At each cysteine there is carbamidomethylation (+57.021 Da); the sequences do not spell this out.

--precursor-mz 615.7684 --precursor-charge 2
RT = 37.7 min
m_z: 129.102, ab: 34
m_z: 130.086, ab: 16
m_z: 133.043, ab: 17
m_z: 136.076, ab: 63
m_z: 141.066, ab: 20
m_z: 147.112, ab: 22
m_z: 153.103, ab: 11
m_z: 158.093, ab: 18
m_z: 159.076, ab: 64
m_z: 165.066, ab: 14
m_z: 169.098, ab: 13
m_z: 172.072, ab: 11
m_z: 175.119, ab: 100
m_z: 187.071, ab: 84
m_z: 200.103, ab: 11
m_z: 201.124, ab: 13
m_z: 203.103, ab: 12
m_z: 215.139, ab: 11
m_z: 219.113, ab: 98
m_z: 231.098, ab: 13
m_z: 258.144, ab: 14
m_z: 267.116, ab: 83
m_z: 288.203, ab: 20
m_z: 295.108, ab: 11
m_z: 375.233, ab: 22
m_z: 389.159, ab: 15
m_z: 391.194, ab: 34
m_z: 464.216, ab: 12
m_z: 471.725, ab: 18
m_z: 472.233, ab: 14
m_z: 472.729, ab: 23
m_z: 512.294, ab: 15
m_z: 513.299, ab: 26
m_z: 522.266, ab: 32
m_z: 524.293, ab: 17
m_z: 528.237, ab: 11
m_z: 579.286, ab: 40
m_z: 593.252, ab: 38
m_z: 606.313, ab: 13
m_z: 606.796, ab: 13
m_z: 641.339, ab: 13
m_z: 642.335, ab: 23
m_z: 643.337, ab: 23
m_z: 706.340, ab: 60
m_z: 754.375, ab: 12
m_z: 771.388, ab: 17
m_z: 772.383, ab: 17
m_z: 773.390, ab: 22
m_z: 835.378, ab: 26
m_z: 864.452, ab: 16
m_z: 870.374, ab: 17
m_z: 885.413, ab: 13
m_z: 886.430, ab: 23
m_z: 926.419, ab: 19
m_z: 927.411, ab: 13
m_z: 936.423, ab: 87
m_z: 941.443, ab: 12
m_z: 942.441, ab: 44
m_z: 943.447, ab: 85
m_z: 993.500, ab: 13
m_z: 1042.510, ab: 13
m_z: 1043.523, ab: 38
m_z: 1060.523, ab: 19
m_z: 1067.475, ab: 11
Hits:
1. YMTELSDTDR | very high
Elemental formula: C50H79N13O21S
Bond coverage: 7 of 9
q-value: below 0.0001
Observed mass: 1229.522 Da
Residues the ladder does not order: S6-D7, T8-D9
Labelled peaks: imm(Y) 136.076, y1-NH3 158.093, y1 175.119, a2 267.116, b2 295.108, y3 391.194, y5 593.252, y6 706.340, y7 835.378, y8 936.423, y9 1067.475

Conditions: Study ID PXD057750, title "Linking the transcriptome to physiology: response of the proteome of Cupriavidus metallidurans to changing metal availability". Biological source: Cupriavidus metallidurans CH34. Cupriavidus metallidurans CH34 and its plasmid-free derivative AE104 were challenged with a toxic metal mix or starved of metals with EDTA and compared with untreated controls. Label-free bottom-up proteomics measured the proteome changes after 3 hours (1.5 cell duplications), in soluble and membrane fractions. Sample conditions: medium: Tris-buffered mineral salt medium with sodium gluconate. The peptides come from proteins digested with trypsin. Tandem mass spectra were obtained on Orbitrap Exploris 480 by means of HCD fragmentation.